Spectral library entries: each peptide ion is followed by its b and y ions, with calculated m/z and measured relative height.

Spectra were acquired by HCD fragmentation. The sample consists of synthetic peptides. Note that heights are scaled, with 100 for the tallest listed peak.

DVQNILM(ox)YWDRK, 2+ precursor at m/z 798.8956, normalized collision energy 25
147.113 : 3 y1+
215.103 : 7 b2+
303.214 : 26 y2+
343.161 : 11 b3+
418.241 : 6 y3+
457.204 : 18 b4+
570.288 : 21 b5+
604.320 : 8 y4+
627.819 : 6 y9++
691.848 : 25 y10++
725.843 : 1 b11++
741.382 : 18 y11++
767.383 : 100 y5+
830.408 : 5 b7+
914.419 : 13 y6+
993.471 : 5 b8+
1027.503 : 32 y7+
1140.587 : 6 y8+
1179.550 : 2 b9+
1254.630 : 12 y9+
1294.577 : 5 b10+
1382.688 : 2 y10+

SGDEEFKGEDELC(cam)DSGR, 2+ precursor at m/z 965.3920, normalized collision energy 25
175.119 : 5 y1+
232.140 : 5 y2+
260.088 : 7 b3+
319.172 : 52 y3+
389.130 : 7 b4+
434.199 : 9 y4+
518.173 : 24 b5+
594.230 : 13 y5+
633.275 : 12 y11++
665.241 : 28 b6+
706.809 : 20 y12++
707.314 : 31 y6+
771.330 : 14 y13++
793.336 : 17 b7+
835.852 : 37 y14++
836.357 : 70 y7+
850.358 : 5 b8+
893.365 : 9 y15++
921.876 : 4 y16++
951.384 : 20 y8+
979.400 : 13 b9+
1080.426 : 11 y9+
1094.427 : 25 b10+
1137.448 : 100 y10+
1223.470 : 6 b11+
1265.543 : 26 y11+
1336.554 : 5 b12+
1412.611 : 15 y12+
1496.585 : 3 b13+
1541.654 : 3 y13+
1611.612 : 17 b14+

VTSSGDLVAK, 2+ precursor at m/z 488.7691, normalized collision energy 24
147.113 : 9 y1+
201.123 : 39 b2+
218.150 : 4 y2+
288.155 : 1 b3+
375.187 : 1 b4+
388.711 : 2 y8++
439.235 : 13 y9++
602.351 : 10 y6+
689.383 : 17 y7+
776.415 : 100 y8+
830.425 : 2 b9+
877.463 : 31 y9+